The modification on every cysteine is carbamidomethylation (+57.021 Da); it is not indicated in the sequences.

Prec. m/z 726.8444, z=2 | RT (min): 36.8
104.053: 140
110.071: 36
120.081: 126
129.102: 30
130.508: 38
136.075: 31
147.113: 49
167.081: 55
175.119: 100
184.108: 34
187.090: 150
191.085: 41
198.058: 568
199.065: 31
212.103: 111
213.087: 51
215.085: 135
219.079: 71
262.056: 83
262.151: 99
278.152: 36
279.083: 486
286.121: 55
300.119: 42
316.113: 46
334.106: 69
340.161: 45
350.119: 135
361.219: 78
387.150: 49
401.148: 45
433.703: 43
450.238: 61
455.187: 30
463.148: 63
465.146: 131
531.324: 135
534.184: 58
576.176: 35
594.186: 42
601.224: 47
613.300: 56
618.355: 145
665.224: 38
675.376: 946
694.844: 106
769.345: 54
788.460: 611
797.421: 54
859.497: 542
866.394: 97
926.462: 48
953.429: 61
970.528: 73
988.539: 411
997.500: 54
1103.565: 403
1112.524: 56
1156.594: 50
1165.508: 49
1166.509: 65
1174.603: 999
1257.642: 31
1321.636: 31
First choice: MM(ox)ADEALGSGLVSR
How sure: probable, 95%
PTMs: oxidation on M2 | Molecular formula: C58H101N17O22S2 | Theoretical neutral mass: 1451.6749 Da | Precursor mass error: -0.4 ppm | Backbone bonds with an ion: 12 of 13 | Protein: Delta(3,5)-Delta(2,4)-dienoyl-CoA isomerase, mitochondrial (ECH1, Q13011) | Location: 232-245 | Species: Homo sapiens
What each peak is: {"1174.603": "y12", "675.376": "y7", "788.460": "y8", "859.497": "y9", "279.083": "b2", "988.539": "y10", "1103.565": "y11", "618.355": "y6", "104.053": "imm M", "215.085": "b2-CH4SO", "350.119": "b3", "531.324": "y5", "465.146": "b4", "694.844": "precursor-CH4SO^2", "175.119": "y1", "262.151": "y2", "361.219": "y3", "970.528": "y10-H2O", "219.079": "int M(ox)A", "334.106": "int M(ox)AD", "463.148": "int M(ox)ADE", "286.121": "b3-CH4SO", "1156.594": "y12-H2O", "387.150": "int ADEA", "601.224": "b6-CH4SO", "316.113": "int ADE", "401.148": "b4-CH4SO", "594.186": "b5", "191.085": "int M(ox)A-CO", "665.224": "b6", "576.176": "b5-H2O", "1257.642": "y13-CH4SO", "1321.636": "y13"}

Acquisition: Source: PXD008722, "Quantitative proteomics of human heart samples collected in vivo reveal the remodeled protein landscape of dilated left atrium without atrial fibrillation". The biological source of the sample is Homo sapiens. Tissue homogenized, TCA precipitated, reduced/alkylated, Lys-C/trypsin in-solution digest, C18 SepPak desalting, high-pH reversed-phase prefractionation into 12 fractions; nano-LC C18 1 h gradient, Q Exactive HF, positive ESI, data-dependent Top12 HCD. The sample: material: right atrium biopsy; clinical group: mitral valve regurgitation; fraction: 11. Protein digestion was performed with trypsin. MS/MS fragmentation: HCD.